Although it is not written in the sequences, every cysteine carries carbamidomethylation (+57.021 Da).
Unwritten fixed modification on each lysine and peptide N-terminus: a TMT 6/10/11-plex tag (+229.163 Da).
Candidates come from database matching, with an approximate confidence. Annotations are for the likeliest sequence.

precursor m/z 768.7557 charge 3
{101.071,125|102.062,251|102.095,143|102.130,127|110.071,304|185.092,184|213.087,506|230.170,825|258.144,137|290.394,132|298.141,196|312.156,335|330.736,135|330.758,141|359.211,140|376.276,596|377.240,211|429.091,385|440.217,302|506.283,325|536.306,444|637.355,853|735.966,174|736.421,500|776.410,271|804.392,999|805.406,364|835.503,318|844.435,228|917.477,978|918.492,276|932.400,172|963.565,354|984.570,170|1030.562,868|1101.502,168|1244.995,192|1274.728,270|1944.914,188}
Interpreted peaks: {"y1 +K": 376.276, "y2 +C": 536.306, "y3 +T": 637.355, "y4 +V": 736.421, "b1 +E": 359.211, "b5": 804.392, "b6 +L": 917.477, "b7 +L": 1030.562, "int(PD-CO)": 185.092, "int(PD)": 213.087, "int(PDV)": 312.156, "int(PDVGA)": 440.217, "imm. Q": 101.071, "whole tag": 230.170}
Peptide call: ETESQLLPDVGAVVTCK [very high, 99%]
Modifications: only the fixed ones; Elemental formula: C94[13C]8H172N22[15N]2O33S; Intensity explained: 58%; Bonds covered: 8 of 16; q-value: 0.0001; Neutral mass: 2303.245 Da

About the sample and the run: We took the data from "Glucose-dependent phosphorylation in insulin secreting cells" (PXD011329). organism=Rattus norvegicus. Recorded for this sample: strain: INS-1E; material: cell lysate; medium: Krebs-Ringer bicarbonate HEPES buffer; multiplexed conditions: high glucose 16.7 mM and low glucose 2.5 mM at 5, 30 and 60 min. Digested with trypsin. Spectrometer: LTQ Orbitrap Elite.